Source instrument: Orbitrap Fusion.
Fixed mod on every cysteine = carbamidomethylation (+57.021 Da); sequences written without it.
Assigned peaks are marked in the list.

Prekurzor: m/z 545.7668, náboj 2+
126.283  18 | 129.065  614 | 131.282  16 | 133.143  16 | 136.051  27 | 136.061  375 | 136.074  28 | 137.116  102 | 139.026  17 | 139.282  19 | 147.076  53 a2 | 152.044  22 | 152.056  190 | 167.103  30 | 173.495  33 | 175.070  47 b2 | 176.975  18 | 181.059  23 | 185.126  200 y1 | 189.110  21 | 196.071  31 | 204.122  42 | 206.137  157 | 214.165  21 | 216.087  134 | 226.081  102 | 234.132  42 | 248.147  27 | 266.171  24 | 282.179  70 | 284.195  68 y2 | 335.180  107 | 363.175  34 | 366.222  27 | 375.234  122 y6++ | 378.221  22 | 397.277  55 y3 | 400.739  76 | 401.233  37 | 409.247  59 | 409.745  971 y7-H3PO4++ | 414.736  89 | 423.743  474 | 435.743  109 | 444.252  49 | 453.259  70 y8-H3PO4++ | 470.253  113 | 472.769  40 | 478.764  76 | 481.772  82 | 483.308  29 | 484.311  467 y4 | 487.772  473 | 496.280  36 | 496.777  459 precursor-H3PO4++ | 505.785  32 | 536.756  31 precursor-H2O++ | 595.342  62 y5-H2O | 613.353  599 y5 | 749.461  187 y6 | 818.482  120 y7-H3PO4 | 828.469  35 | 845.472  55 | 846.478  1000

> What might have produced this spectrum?
SSS(ph)K(+8)ESLVR(+10) (prob. 99%)

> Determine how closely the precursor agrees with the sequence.
Referenced to the computed m/z of 545.7666, the error is +0.4 ppm.

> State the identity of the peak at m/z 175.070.
You are looking at b2 at m/z 175.070, which corresponds to the first 2 residues (SS), charge 1+.

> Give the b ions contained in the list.
b2.